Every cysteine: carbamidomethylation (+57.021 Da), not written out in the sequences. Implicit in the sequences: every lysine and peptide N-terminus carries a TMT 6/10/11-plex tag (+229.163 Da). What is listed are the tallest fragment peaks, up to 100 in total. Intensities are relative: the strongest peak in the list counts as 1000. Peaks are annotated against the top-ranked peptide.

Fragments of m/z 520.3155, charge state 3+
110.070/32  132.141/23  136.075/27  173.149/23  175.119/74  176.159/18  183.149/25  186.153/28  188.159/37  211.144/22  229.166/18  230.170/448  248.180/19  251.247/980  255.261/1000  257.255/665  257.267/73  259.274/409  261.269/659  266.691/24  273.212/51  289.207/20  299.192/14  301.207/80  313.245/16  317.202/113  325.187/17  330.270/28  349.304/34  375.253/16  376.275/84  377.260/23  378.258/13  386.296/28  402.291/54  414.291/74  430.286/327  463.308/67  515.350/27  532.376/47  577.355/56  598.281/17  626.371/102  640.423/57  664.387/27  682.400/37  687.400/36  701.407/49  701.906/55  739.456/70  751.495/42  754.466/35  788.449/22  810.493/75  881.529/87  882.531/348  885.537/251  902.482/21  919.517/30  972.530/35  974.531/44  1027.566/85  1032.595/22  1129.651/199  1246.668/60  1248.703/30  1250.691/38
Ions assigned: 175.119 is y_1 +R, 532.376 is y_2 +K, 266.691 is y_2^2, 919.517 is y_6, 1032.595 is y_7 +L, 1129.651 is y_8 +P, 317.202 is b_1 +S, 430.286 is b_2 +L, 640.423 is b_4 +PL, 754.466 is b_5 +N, 1027.566 is b_8 +TGD, 515.350 is y_2-17, 687.400 is y_4-17, 788.449 is y_5-17, 902.482 is y_6-17, 289.207 is a_1, 402.291 is a_2, 230.170 is tag ion
Likeliest peptide: SLPLNTGDKR
Conf.: 99%
Modifications: only the fixed ones | Elemental formula: C62[13C]8H121N17[15N]2O20 | Calculated mass: 1557.9244 Da | Mass error: +0.2 ppm | Bond coverage: 7 of 9 | Precursor neutral mass: 1557.925 Da | Order not shown by the fragments: T6-D8

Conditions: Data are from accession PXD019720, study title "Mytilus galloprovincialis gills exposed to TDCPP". Sample species: Mytilus galloprovincialis. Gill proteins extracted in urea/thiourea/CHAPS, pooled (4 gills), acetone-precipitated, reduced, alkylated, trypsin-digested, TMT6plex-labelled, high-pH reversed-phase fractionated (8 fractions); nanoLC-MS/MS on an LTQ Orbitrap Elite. Sample details: run type: fraction series; material: gills; mixed conditions: control, solvent control (acetone) and TDCPP 10 µg/L at 7 and 28 days; extract: high pH reversed-phase peptide fraction; fraction: fraction 6. The peptides result from digestion with trypsin. Instrument of acquisition: LTQ Orbitrap Elite.